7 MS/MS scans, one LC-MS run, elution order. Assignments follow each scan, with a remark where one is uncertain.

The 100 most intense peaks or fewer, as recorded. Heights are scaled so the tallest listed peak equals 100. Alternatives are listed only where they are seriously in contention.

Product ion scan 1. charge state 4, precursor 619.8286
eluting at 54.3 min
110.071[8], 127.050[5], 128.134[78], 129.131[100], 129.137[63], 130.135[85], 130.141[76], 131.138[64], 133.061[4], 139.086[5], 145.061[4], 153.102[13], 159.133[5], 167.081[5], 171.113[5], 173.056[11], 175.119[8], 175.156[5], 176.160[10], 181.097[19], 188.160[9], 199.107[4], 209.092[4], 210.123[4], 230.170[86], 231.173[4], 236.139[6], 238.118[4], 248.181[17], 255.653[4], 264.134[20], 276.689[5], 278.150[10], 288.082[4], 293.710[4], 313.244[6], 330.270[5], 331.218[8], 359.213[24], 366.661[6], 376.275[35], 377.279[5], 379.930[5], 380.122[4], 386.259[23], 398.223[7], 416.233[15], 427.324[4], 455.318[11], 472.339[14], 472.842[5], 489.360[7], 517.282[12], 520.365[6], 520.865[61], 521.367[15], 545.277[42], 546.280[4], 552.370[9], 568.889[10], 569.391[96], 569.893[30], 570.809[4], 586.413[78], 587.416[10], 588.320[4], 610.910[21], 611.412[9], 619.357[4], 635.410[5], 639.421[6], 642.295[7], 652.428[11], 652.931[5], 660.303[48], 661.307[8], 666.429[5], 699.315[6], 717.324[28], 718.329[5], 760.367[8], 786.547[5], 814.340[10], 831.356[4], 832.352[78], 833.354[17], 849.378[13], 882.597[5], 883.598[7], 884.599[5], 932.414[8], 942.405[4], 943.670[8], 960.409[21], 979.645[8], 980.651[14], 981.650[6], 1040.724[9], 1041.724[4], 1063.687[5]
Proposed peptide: [TMT6plex]-EGEDGDQPTT[Phospho]PPK[TMT6plex]PLK[TMT6plex]
Chance of being right: 95%
Could also be: nothing close
What each peak is: 128.134: reporter ion, 129.131: reporter ion, 129.137: reporter ion, 130.135: reporter ion, 130.141: reporter ion, 131.138: reporter ion, 145.061: internal-DG-CO, 171.113: internal-PT-CO, 173.056: internal-DG, 181.097: internal-PT-H2O, 199.107: internal-PT, 230.170: cleaved tag, 231.173: cleaved tag M+1, 288.082: internal-DGD, 293.710: y(3)^2, 331.218: a(1), 359.213: b(1), 376.275: y(1), 377.279: y(1) M+1, 379.930: y(6)^3, 380.122: internal-PTT[Phospho], 398.223: b(2)-H2O, 416.233: b(2), 427.324: internal-PK[TMT6plex]-CO, 455.318: internal-PK[TMT6plex], 472.339: y(4)^2, 472.842: y(4)^2 M+1, 489.360: y(2), 517.282: a(3), 520.865: y(5)^2, 521.367: y(5)^2 M+1, 545.277: b(3), 546.280: b(3) M+1, 552.370: internal-PPK[TMT6plex], 569.391: y(6)^2, 569.893: y(6)^2 M+1, 586.413: y(3), 587.416: y(3) M+1, 610.910: y(7)-H3PO4^2, 611.412: y(7)-H3PO4^2 M+1, 642.295: b(4)-H2O, 660.303: b(4), 661.307: b(4) M+1, 699.315: b(5)-H2O, 717.324: b(5), 718.329: b(5) M+1, 814.340: b(6)-H2O, 832.352: b(6), 833.354: b(6) M+1, 932.414: a(7), 942.405: b(7)-H2O, 943.670: y(4), 960.409: b(7), 1040.724: y(5), 1041.724: y(5) M+1

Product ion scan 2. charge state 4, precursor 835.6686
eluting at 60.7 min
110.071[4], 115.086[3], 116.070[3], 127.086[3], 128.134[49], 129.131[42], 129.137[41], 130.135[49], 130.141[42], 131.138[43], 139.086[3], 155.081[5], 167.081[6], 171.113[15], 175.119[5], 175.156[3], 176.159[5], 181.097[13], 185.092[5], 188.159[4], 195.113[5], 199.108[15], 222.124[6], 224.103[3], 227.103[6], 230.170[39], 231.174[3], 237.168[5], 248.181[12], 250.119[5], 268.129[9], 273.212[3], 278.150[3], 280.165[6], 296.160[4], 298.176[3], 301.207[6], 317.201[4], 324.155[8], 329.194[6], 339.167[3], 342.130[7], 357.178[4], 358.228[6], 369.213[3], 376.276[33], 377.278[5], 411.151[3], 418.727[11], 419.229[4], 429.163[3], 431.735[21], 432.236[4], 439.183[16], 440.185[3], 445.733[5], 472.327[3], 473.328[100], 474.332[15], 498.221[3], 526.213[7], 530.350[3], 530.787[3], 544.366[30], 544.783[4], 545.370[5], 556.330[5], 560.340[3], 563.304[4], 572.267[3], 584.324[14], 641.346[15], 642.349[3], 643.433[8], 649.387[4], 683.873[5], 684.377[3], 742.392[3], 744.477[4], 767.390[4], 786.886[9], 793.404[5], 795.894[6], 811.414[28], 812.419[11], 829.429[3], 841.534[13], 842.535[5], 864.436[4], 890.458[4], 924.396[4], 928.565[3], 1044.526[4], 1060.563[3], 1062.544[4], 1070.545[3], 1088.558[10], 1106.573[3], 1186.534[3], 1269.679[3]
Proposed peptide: [TMT6plex]-AGPEGTS[Phospho]PPTPTPSTATGGPPEDSPTVAPK[TMT6plex]
Chance of being right: 50%
Could also be: [TMT6plex]-AGPEGTSPPT[Phospho]PTPSTATGGPPEDSPTVAPK[TMT6plex] (25%); [TMT6plex]-AGPEGTSPPTPT[Phospho]PSTATGGPPEDSPTVAPK[TMT6plex] (10%)
Same sequence; the site is what is uncertain.
What each peak is for the leading candidate: 127.086: internal-GP-CO, 128.134: reporter ion, 129.131: reporter ion, 129.137: reporter ion, 130.135: reporter ion, 130.141: reporter ion, 131.138: reporter ion, 155.081: internal-GP, 167.081: internal-PS-H2O, 171.113: internal-VA, 181.097: internal-PT-H2O, 185.092: internal-PS, 195.113: internal-PP, 199.108: internal-PT, 227.103: internal-PE, 230.170: cleaved tag, 231.174: cleaved tag M+1, 237.168: y(2)^2, 273.212: a(1), 278.150: internal-PPT-H2O, 280.165: internal-PTV-H2O, 296.160: internal-PPT, 298.176: internal-PTV, 301.207: b(1), 324.155: internal-PPE, 342.130: internal-PED, 357.178: internal-PSTA, 358.228: b(2), 369.213: internal-PTVA, 376.276: y(1), 377.278: y(1) M+1, 429.163: internal-PEDS, 439.183: internal-PPED, 440.185: internal-PPED M+1, 473.328: y(2), 474.332: y(2) M+1, 526.213: internal-PPEDS, 544.366: y(3), 545.370: y(3) M+1, 556.330: a(4), 584.324: b(4), 641.346: b(5), 642.349: b(5) M+1, 643.433: y(4), 683.873: y(11)^2, 684.377: y(11)^2 M+1, 742.392: b(6), 744.477: y(5), 811.414: b(7)-H3PO4, 812.419: b(7)-H3PO4 M+1, 841.534: y(6), 842.535: y(6) M+1, 928.565: y(7), 1106.573: b(10)-H3PO4, 1186.534: b(10)-H2O, 1269.679: y(10)

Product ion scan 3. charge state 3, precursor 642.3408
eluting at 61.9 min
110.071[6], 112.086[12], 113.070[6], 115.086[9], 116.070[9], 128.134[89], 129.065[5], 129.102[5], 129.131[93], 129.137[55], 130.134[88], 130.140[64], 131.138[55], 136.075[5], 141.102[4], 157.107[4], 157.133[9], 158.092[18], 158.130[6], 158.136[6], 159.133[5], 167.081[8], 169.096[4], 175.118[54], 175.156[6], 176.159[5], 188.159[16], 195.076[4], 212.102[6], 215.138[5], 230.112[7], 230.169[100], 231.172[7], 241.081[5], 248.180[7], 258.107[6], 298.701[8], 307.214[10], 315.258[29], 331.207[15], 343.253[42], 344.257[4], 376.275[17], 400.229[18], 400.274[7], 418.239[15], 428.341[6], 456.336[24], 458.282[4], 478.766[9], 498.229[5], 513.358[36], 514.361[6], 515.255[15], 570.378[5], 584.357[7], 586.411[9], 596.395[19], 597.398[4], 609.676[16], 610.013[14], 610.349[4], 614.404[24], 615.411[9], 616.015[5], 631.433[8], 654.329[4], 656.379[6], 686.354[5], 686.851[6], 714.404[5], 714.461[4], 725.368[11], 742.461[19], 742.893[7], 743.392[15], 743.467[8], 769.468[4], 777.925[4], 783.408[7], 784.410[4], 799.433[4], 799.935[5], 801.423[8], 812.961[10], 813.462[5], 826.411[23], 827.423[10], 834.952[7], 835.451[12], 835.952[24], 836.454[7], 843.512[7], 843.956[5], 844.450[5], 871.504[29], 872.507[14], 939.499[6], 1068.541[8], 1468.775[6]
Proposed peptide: [TMT6plex]-ILGTQEITARDS[Phospho]GVR
Chance of being right: 95%
Could also be: nothing close
What each peak is: 112.086: immonium R-NH3, 128.134: reporter ion, 129.131: reporter ion, 129.137: reporter ion, 130.134: reporter ion, 130.140: reporter ion, 131.138: reporter ion, 157.107: y(1)-H2O, 158.092: y(1)-NH3, 175.118: y(1), 212.102: internal-TQ-H2O, 215.138: internal-IT, 230.112: internal-TQ, 230.169: cleaved tag, 231.172: cleaved tag M+1, 258.107: internal-QE, 315.258: a(1), 331.207: y(3), 343.253: b(1), 344.257: b(1) M+1, 400.229: y(4)-H3PO4, 428.341: a(2), 456.336: b(2), 478.766: y(9)-H3PO4^2, 513.358: b(3), 514.361: b(3) M+1, 515.255: y(5)-H3PO4, 586.411: a(4), 596.395: b(4)-H2O, 597.398: b(4)-H2O M+1, 609.676: precursor-H3PO4^3, 610.013: precursor-H3PO4^3 M+1, 610.349: precursor-H3PO4^3 M+2, 614.404: b(4), 615.411: b(4) M+1, 686.354: y(13)-H3PO4^2, 686.851: y(13)-H3PO4^2 M+1, 714.404: b(11)^2, 742.461: b(5), 742.893: y(14)-H3PO4^2, 743.467: b(5) M+1, 826.411: b(13)^2, 843.512: a(6), 871.504: b(6), 872.507: b(6) M+1

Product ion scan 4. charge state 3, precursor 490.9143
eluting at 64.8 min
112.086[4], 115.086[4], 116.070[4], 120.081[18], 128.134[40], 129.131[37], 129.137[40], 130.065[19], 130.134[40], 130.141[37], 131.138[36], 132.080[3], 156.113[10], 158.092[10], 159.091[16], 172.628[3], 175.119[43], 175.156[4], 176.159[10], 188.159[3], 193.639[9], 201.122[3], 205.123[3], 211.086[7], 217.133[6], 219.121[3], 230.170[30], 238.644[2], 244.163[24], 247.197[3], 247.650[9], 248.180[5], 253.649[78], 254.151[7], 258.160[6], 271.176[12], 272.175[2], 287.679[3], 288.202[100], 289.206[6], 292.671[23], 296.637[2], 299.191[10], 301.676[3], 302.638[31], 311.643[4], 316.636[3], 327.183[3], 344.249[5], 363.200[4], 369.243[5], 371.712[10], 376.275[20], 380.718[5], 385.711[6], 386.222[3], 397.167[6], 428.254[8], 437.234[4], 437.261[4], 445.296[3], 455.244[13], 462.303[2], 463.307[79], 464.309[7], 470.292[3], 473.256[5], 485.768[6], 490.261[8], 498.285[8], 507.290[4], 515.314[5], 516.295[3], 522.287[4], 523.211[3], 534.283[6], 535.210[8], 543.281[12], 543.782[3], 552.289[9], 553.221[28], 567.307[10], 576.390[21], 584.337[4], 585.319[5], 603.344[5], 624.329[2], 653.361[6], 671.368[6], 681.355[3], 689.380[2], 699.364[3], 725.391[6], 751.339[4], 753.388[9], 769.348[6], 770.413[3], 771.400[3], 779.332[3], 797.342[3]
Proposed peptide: [TMT6plex]-RES[Phospho]WISDIR
Chance of being right: 98%
Could also be: nothing close
What each peak is: 112.086: immonium R-NH3, 128.134: reporter ion, 129.131: reporter ion, 129.137: reporter ion, 130.134: reporter ion, 130.141: reporter ion, 131.138: reporter ion, 158.092: y(1)-NH3, 159.091: immonium W, 175.119: y(1), 193.639: b(1)^2, 230.170: cleaved tag, 258.160: b(2)^2, 271.176: y(2)-NH3, 288.202: y(2), 289.206: y(2) M+1, 292.671: b(3)-H3PO4^2, 385.711: b(4)-H3PO4^2, 485.768: b(6)-H3PO4^2, 498.285: b(2)-NH3, 515.314: b(2), 543.281: b(7)-H3PO4^2, 543.782: b(7)-H3PO4^2 M+1, 584.337: b(3)-H3PO4, 603.344: y(5), 770.413: b(4)-H3PO4

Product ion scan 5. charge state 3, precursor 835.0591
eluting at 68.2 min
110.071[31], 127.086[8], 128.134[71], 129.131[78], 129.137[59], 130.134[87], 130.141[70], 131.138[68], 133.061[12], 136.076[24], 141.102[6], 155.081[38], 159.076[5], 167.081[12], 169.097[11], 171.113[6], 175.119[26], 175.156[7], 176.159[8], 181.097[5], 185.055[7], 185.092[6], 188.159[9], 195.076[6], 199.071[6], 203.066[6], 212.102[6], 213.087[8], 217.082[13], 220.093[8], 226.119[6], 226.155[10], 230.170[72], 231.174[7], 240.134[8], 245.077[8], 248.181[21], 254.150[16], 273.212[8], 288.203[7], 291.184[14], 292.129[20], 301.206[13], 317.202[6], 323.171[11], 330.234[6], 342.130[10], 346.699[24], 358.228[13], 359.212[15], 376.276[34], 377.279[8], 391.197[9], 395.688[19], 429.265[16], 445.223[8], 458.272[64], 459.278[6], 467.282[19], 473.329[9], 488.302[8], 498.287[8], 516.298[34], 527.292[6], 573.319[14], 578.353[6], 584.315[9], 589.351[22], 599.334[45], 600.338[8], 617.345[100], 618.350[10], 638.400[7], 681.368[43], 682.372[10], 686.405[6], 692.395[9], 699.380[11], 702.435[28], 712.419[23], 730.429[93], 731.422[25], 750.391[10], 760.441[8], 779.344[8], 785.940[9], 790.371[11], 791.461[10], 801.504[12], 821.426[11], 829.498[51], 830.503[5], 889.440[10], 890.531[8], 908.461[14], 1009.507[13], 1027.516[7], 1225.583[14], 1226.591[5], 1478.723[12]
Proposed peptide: [TMT6plex]-GAASTLVPGVSETSAS[Phospho]PGS[Phospho]PSVR
Chance of being right: 45%
Could also be: [TMT6plex]-GAASTLVPGVS[Phospho]ETSASPGS[Phospho]PSVR (45%); [TMT6plex]-GAASTLVPGVSETS[Phospho]ASPGS[Phospho]PSVR (5%)
Same sequence; the site is what is uncertain.
What each peak is for the leading candidate: 128.134: reporter ion, 129.131: reporter ion, 129.137: reporter ion, 130.134: reporter ion, 130.141: reporter ion, 131.138: reporter ion, 175.119: y(1), 230.170: cleaved tag, 231.174: cleaved tag M+1, 254.150: internal-VPG, 330.234: a(2), 358.228: b(2), 429.265: b(3), 458.272: y(4), 459.278: y(4) M+1, 488.302: a(4), 498.287: b(4)-H2O, 516.298: b(4), 527.292: y(5)-H3PO4, 584.315: y(6)-H3PO4, 589.351: a(5), 599.334: b(5)-H2O, 600.338: b(5)-H2O M+1, 617.345: b(5), 618.350: b(5) M+1, 681.368: y(7)-H3PO4, 682.372: y(7)-H3PO4 M+1, 702.435: a(6), 712.419: b(6)-H2O, 730.429: b(6), 779.344: y(7), 801.504: a(7), 829.498: b(7), 830.503: b(7) M+1

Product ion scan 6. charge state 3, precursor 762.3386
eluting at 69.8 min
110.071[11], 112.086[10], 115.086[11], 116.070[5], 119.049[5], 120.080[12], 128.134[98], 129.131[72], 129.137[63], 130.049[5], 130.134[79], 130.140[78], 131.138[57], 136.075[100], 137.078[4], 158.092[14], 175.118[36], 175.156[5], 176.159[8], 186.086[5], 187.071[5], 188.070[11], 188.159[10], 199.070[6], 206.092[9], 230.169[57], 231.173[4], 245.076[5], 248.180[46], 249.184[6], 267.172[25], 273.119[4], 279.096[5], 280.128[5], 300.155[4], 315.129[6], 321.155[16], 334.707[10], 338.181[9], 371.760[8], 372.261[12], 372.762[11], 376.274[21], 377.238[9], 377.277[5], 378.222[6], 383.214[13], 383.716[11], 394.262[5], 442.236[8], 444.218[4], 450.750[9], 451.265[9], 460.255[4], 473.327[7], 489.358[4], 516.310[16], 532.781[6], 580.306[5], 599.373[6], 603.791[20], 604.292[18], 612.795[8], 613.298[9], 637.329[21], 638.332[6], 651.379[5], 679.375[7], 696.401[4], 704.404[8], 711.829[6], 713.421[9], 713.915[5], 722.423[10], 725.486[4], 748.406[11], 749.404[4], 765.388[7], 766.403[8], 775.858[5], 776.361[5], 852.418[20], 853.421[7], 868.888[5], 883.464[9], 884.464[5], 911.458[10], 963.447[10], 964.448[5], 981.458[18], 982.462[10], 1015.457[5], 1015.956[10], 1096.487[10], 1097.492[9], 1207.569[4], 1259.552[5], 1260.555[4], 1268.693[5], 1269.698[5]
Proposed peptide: [TMT6plex]-FRYS[Phospho]YYDESQGEIYR
Chance of being right: 99%
Could also be: nothing close
What each peak is: 112.086: immonium R-NH3, 120.080: immonium F, 128.134: reporter ion, 129.131: reporter ion, 129.137: reporter ion, 130.134: reporter ion, 130.140: reporter ion, 131.138: reporter ion, 136.075: immonium Y, 137.078: immonium Y M+1, 158.092: y(1)-NH3, 175.118: y(1), 186.086: internal-QG, 187.071: internal-GE, 230.169: cleaved tag, 231.173: cleaved tag M+1, 245.076: internal-DE, 267.172: b(2)^2, 273.119: internal-SQG, 279.096: internal-YD, 300.155: internal-GEI, 315.129: internal-QGE, 321.155: y(2)-NH3, 338.181: y(2), 377.238: b(1), 383.214: b(4)-H3PO4^2, 383.716: b(4)-H3PO4^2 M+1, 451.265: y(3), 516.310: b(2)-NH3, 580.306: y(4), 603.791: b(7)-H3PO4^2, 604.292: b(7)-H3PO4^2 M+1, 637.329: y(5), 638.332: y(5) M+1, 679.375: b(3)-NH3, 696.401: b(3), 711.829: b(9)-H3PO4^2, 765.388: y(6), 775.858: b(10)-H3PO4^2, 776.361: b(10)-H3PO4^2 M+1, 852.418: y(7), 853.421: y(7) M+1, 868.888: b(12)-H3PO4^2, 963.447: y(8)-H2O, 964.448: y(8)-H2O M+1, 981.458: y(8), 982.462: y(8) M+1, 1096.487: y(9), 1097.492: y(9) M+1, 1259.552: y(10), 1260.555: y(10) M+1

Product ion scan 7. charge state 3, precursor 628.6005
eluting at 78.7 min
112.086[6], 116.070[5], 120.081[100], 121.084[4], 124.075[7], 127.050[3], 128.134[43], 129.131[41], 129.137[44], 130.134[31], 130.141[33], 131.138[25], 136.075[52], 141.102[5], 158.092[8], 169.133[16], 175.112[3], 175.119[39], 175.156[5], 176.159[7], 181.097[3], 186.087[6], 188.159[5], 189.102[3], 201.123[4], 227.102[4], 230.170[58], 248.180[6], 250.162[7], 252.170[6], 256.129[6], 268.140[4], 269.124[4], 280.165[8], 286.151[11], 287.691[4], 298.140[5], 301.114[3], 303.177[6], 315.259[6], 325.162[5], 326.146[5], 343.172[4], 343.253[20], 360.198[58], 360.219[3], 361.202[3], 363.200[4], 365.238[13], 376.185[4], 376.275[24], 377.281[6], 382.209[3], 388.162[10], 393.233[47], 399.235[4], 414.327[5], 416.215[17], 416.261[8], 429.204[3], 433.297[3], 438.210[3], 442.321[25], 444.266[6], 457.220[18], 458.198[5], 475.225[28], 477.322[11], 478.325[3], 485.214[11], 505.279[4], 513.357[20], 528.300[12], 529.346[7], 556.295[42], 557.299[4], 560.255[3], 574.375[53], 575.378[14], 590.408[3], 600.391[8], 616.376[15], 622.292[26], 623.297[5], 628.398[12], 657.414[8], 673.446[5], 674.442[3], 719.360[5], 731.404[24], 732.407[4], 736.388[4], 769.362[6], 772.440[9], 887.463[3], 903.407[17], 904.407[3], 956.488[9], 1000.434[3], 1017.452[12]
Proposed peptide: [TMT6plex]-YYYS[Phospho]DNFFDGQR
Chance of being right: 99%
Could also be: nothing close
What each peak is: 112.086: immonium R-NH3, 120.081: immonium F, 121.084: immonium F M+1, 128.134: reporter ion, 129.131: reporter ion, 129.137: reporter ion, 130.134: reporter ion, 130.141: reporter ion, 131.138: reporter ion, 136.075: immonium Y, 158.092: y(1)-NH3, 175.119: y(1), 186.087: internal-GQ, 230.170: cleaved tag, 286.151: y(2)-NH3, 301.114: internal-DGQ, 303.177: y(2), 343.172: y(3)-NH3, 360.198: y(3), 361.202: y(3) M+1, 365.238: a(1), 393.233: b(1), 458.198: y(4)-NH3, 475.225: y(4), 528.300: a(2), 556.295: b(2), 557.299: b(2) M+1, 622.292: y(5), 623.297: y(5) M+1, 719.360: b(3), 769.362: y(6), 903.407: b(5)-H3PO4, 904.407: b(5)-H3PO4 M+1, 1017.452: b(6)-H3PO4

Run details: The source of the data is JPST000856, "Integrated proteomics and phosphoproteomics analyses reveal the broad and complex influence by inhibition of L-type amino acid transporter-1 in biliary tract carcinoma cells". The analysed material came from Homo sapiens. The digesting enzyme was trypsin. Analysis was carried out on Q Exactive.